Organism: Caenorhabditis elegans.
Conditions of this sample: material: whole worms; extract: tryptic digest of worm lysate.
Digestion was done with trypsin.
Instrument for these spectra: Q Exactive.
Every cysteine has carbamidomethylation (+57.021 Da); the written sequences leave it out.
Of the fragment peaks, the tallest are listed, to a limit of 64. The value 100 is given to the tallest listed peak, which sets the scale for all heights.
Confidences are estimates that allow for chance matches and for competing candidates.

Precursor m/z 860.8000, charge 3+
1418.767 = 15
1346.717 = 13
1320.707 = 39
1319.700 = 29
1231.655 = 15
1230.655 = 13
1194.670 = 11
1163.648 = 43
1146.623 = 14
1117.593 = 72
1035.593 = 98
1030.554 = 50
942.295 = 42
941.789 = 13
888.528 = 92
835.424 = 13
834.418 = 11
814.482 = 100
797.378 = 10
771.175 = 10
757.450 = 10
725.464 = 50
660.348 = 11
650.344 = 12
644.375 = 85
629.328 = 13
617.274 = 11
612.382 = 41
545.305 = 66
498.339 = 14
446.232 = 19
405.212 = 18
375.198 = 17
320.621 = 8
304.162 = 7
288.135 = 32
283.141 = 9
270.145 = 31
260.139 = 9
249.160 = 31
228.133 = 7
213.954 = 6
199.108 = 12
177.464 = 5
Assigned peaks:
- 498.34: y4
- 612.38: y5 +N
- 725.46: y6 +I
- 888.53: y7 +Y
- 1035.59: y8 +F
- 1163.65: y9 +Q
- 199.11: b2 +TP
- 270.15: b3 +A
- 629.33: b6 +PYV
- 1146.62: b10
- 1231.66: y21-NH3++
- 405.21: internal KEF
Candidate: TPAPYVKEFIEAAQFYINPILR (confidence 99%)
Molecular formula: C124H186N28O32
Matched intensity: 36%
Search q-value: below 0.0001
Protein match: C-CAP/cofactor C-like domain-containing protein (cas-1, Q95YA9)
Position in protein: 861-882
Precursor neutral mass: 2579.378 Da
Stretches of unproven order: T1-P2, P4-V6, K7-I10, E11-A13, P19-R22